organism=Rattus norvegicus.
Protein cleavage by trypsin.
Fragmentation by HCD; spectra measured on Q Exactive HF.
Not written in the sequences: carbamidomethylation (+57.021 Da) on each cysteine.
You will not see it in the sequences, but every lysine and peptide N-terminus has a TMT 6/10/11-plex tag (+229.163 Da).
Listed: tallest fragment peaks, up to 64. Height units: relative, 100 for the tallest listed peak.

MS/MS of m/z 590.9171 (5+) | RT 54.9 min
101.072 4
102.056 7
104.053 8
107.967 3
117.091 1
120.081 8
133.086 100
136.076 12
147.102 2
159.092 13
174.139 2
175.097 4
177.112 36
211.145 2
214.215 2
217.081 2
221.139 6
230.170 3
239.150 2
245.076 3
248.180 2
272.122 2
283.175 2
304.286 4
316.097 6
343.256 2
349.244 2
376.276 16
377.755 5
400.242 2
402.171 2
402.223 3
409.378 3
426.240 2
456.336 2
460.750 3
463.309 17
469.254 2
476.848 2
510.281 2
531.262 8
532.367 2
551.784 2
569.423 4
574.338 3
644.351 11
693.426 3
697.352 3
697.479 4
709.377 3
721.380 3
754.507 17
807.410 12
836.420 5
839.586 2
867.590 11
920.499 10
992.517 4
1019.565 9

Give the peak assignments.
y1 +K = 376.276, y2 +S = 463.309, y4 +EE = 721.380, y5 +D = 836.420, y7 +GV = 992.517, y11^2+ = 709.377, b2 +GN[+0.9840] = 402.223, b3 +E = 531.262, b4 +I = 644.351, b5 +Y = 807.410, b6 +L = 920.499, b7 +V = 1019.565, y3-18 = 574.338, y8-18^2+ = 551.784, SQLP internal = 426.240, imm Q = 101.072, imm E = 102.056, imm Y = 136.076, imm W = 159.092, whole tag = 230.170

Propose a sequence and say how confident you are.
GN[+0.9840]EIYLVWSQLPSLQGVDEESK
Estimated probability: 0.95